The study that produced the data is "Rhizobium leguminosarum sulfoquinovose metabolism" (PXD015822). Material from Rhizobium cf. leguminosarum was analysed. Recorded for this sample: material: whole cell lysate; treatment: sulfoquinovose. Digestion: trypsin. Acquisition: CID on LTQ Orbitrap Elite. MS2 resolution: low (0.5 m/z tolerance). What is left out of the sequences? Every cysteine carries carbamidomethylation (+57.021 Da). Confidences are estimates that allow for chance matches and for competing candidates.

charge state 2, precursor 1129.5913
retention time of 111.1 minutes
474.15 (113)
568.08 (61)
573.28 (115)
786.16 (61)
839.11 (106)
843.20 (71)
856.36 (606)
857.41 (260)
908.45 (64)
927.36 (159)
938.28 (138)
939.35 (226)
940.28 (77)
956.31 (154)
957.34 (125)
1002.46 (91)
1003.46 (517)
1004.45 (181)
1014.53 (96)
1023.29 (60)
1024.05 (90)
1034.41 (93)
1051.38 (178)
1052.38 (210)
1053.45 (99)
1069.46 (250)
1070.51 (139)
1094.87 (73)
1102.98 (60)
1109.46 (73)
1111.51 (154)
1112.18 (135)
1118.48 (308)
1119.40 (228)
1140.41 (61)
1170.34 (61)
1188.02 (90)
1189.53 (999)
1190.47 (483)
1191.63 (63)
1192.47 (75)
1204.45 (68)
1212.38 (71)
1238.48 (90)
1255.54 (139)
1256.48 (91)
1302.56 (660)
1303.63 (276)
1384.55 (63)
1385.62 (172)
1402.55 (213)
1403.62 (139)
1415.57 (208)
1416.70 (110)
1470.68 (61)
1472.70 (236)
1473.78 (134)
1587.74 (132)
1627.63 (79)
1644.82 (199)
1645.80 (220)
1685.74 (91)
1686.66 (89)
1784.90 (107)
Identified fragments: 474.15 y4, 573.28 y5, 786.16 b7, 843.20 b8, 856.36 y8, 857.41 y8 M+1, 938.28 b9-H2O, 939.35 b9-NH3, 940.28 b9-NH3 M+1, 956.31 b9, 1003.46 y9, 1004.45 y9 M+1, 1014.53 y19-H2O++, 1023.29 y19++, 1051.38 b10-H2O, 1052.38 b10-NH3, 1053.45 b10-NH3 M+1, 1069.46 b10, 1070.51 b10 M+1, 1118.48 y10, 1119.40 y10 M+1, 1140.41 b11, 1189.53 y11, 1190.47 y11 M+1, 1238.48 b12-NH3, 1255.54 b12, 1256.48 b12 M+1, 1302.56 y12, 1303.63 y12 M+1, 1384.55 b13-H2O, 1385.62 b13-NH3, 1402.55 b13, 1403.62 b13 M+1, 1415.57 y13, 1416.70 y13 M+1, 1472.70 y14, 1473.78 y14 M+1, 1587.74 y15, 1627.63 y16-NH3, 1644.82 y16, 1645.80 y16 M+1, 1685.74 b16, 1686.66 b16 M+1, 1784.90 b17
Top hit: VINTWGDGLIADFPSVVEAVR
Certainty: very strong, 99%
Molecular formula: C103H160N26O31
Theoretical neutral mass: 2257.1743 Da